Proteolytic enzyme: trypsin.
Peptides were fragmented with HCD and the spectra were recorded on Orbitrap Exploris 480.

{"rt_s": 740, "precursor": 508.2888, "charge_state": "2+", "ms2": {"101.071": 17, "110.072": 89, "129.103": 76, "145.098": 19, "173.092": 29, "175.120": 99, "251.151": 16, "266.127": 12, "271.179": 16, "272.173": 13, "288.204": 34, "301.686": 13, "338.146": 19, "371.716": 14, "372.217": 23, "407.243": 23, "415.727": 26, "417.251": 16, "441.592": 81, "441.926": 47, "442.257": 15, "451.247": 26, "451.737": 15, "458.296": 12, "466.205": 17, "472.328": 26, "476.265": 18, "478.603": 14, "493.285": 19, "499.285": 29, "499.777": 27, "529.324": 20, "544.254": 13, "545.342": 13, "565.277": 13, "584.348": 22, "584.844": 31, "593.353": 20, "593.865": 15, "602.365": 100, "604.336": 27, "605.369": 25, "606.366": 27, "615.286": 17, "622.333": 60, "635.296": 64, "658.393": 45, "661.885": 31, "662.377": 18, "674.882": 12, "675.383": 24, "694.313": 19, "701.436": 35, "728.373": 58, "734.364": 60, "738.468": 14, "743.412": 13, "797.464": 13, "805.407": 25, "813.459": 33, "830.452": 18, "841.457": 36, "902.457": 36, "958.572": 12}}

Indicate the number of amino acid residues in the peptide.
9 residues.

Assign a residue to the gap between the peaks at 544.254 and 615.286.
For a gap of 71.032, the match is alanine (A), with residue mass 71.037.

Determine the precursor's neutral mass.
Using (m/z − 1.00728) × 2, the mass is 1014.563 Da.

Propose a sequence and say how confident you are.
SNRGEALIR (very strong)

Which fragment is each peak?
y(1): 175.120
b(7): 728.373
y(6): 658.393
b(8): 841.457
y(2): 288.204
a(8): 813.459
prec-18^2: 499.285
prec-17^2: 499.777
y(4): 472.328
y(5)-17: 584.348
b(6): 615.286
y(2)-17: 271.179
y(7)-17: 797.464
b(5): 544.254

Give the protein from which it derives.
Alanine racemase (DEACI_1339, A0A8S0XB27), residues 290 to 298.

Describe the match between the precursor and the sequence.
The error is +5.9 ppm relative to the theoretical m/z of 508.2858.